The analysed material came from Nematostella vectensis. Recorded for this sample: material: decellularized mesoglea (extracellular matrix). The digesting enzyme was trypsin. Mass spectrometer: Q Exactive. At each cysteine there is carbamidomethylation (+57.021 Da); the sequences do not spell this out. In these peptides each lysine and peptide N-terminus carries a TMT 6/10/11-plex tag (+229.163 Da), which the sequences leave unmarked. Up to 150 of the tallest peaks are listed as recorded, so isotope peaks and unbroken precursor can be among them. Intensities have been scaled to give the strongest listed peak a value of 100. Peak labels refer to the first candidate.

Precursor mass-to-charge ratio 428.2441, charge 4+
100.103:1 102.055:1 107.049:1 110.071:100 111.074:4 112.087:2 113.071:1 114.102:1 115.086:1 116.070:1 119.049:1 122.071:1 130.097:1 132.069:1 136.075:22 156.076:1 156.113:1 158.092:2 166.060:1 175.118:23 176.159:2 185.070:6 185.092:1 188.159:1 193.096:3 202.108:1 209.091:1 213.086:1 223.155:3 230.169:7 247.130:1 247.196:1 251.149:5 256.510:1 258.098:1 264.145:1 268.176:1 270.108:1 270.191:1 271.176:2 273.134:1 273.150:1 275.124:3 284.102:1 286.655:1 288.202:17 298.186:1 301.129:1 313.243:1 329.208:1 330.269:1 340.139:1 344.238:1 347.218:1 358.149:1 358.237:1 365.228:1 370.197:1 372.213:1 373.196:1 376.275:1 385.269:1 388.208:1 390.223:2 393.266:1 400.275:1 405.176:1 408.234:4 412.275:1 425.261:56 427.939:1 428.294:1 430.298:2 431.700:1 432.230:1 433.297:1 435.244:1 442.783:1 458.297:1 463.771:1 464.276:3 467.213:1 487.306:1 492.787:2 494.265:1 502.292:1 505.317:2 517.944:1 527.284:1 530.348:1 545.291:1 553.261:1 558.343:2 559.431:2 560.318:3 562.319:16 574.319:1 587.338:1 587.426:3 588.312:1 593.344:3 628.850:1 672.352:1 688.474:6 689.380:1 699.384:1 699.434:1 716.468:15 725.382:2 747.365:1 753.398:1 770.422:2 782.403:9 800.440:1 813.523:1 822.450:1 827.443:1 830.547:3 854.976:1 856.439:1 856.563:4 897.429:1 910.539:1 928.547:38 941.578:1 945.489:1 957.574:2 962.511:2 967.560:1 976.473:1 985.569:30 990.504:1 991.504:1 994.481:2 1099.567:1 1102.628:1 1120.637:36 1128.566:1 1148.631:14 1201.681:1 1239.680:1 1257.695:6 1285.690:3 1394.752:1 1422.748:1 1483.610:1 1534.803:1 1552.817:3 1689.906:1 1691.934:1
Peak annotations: 175.118 -> y1+ | 288.202 -> y2+ | 425.261 -> y3+ | 562.319 -> y4+ | 725.382 -> y5+ | 782.403 -> y6+ | 897.429 -> y7+ | 994.481 -> y8+ | 587.426 -> b1+ | 716.468 -> b2+ | 813.523 -> b3+ | 928.547 -> b4+ | 985.569 -> b5+ | 1148.631 -> b6+ | 1285.690 -> b7+ | 1422.748 -> b8+ | 158.092 -> y1-NH3+ | 270.191 -> y2-H2O+ | 271.176 -> y2-NH3+ | 408.234 -> y3-NH3+ | 545.291 -> y4-NH3+ | 273.150 -> y4-NH3++ | 976.473 -> y8-H2O+ | 553.261 -> y9-H2O++ | 910.539 -> b4-H2O+ | 967.560 -> b5-H2O+ | 559.431 -> a1+ | 688.474 -> a2+ | 957.574 -> a5+ | 1120.637 -> a6+ | 1257.695 -> a7+ | 1394.752 -> a8+ | 185.092 -> PD-CO internal | 213.086 -> PD internal | 223.155 -> HL-CO internal | 247.130 -> HH-CO internal | 251.149 -> HL internal | 270.108 -> PDG internal | 273.134 -> YH-CO internal | 275.124 -> HH internal | 301.129 -> YH internal | 358.149 -> GYH internal | 388.208 -> HHL internal | 102.055 -> imm(E) | 110.071 -> imm(H) | 112.087 -> imm(R-NH3) | 136.075 -> imm(Y) | 230.169 -> tag ion | 111.074 -> imm(H) isotope
Sequence: KEPDGYHHLR
P(correct): 99%
Modifications: only the fixed ones
Molecular formula: C71[13C]8H122N20[15N]2O20
Calculated mass: 1708.9415 Da
Bond coverage: 9 of 9
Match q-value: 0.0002
Protein: Calponin-homology (CH) domain-containing protein (NEMVEDRAFT_v1g240553, A7RTE6)
Taxon: Nematostella vectensis
Neutral mass: 1708.947 Da
Residues whose order the peaks leave open: none